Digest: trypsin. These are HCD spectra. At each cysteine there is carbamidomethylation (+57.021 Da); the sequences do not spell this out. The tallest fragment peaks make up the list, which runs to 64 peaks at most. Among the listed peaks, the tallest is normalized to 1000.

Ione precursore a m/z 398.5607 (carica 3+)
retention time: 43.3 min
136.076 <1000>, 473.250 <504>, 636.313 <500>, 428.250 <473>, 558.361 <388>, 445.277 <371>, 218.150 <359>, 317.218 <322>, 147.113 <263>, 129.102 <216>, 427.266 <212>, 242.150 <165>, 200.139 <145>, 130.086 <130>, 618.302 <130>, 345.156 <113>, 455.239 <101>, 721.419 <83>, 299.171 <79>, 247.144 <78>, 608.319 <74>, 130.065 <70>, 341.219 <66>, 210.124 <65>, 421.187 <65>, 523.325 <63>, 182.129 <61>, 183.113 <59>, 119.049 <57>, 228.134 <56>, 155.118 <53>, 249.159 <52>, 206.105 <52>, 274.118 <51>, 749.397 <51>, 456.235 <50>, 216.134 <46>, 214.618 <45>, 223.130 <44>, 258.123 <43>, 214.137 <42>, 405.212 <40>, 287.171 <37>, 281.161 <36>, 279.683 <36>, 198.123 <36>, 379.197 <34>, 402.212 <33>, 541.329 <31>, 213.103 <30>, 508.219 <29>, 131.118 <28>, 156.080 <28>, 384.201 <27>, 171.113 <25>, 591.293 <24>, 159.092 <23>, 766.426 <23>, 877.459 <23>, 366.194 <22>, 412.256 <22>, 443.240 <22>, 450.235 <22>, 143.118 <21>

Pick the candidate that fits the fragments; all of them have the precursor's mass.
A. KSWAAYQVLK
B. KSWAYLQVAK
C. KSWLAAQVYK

Select B (KSWAYLQVAK). Matched b and y ions: 5 for A, 13 for B and 3 for C.

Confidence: secure
Interpreted peaks: 129.102 = y1-H2O | 130.086 = y1-NH3 | 136.076 = imm(Y) | 143.118 = internal VA-CO | 147.113 = y1 | 159.092 = imm(W) | 171.113 = internal VA | 198.123 = b2-H2O | 200.139 = y2-H2O | 216.134 = b2 | 218.150 = y2 | 228.134 = internal QV | 242.150 = internal LQ | 258.123 = internal WA | 274.118 = internal SW | 279.683 = y5++ | 299.171 = internal QVA | 317.218 = y3 | 341.219 = internal LQV | 345.156 = internal SWA | 366.194 = b6-H2O++ | 384.201 = b3-H2O | 402.212 = b3 | 405.212 = internal YLQ | 412.256 = internal LQVA | 421.187 = internal WAY | 427.266 = y4-H2O | 428.250 = y4-NH3 | 445.277 = y4 | 455.239 = b4-H2O | 473.250 = b4 | 508.219 = internal SWAY | 541.329 = y5-NH3 | 558.361 = y5 | 608.319 = a5 | 618.302 = b5-H2O | 636.313 = b5 | 721.419 = y6 | 749.397 = b6 | 877.459 = b7